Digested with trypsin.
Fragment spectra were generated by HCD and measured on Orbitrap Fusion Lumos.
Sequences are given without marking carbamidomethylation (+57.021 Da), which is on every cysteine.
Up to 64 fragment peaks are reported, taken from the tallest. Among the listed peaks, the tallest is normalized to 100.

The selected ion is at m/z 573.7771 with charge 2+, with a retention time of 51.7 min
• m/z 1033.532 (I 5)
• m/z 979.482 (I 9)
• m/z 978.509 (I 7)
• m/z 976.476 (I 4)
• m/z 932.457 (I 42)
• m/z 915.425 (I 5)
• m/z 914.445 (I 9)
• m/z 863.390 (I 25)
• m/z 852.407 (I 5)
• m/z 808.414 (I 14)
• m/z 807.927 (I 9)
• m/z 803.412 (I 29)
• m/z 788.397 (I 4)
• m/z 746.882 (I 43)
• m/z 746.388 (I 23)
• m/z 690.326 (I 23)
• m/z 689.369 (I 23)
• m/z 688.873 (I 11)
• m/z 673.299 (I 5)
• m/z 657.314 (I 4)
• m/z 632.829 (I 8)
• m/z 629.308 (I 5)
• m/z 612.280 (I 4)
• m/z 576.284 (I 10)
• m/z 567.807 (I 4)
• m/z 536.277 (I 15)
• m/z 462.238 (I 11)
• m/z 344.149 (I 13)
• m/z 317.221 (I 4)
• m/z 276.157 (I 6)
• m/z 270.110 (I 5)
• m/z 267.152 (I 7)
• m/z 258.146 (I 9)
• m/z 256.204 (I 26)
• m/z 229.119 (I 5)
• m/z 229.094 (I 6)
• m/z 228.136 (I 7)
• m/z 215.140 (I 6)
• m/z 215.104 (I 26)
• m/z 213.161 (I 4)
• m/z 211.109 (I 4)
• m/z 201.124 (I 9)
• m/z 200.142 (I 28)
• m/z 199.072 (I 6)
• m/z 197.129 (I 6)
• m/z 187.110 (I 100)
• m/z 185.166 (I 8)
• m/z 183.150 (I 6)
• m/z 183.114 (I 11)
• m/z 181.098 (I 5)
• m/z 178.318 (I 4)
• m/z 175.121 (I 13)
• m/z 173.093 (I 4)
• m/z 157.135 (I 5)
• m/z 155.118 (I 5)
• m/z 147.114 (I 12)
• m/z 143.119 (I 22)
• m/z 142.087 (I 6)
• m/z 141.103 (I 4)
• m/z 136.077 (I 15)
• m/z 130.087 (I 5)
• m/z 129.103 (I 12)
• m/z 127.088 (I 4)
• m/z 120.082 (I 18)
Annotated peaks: 129.103 -> y1-H2O+, 130.087 -> y1-NH3+, 147.114 -> y1+, 187.110 -> a2+, 215.104 -> b2+, 258.146 -> y2-H2O+, 276.157 -> y2+, 344.149 -> b3+, 462.238 -> y3+, 576.284 -> y4+, 673.299 -> y5-NH3+, 690.326 -> y5+, 803.412 -> y6+, 914.445 -> y7-H2O+, 915.425 -> y7-NH3+, 932.457 -> y7+
Best match: DVEINNWEK (90%)
Formula: C50H75N13O18
Monoisotopic mass: 1145.5353 Da
Mass error: +3.8 ppm
Share of listed intensity explained: 40%
Backbone bonds with an ion: 7 of 8
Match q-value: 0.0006
Precursor neutral mass: 1145.540 Da
Order not fixed by the main ion series: D1-V2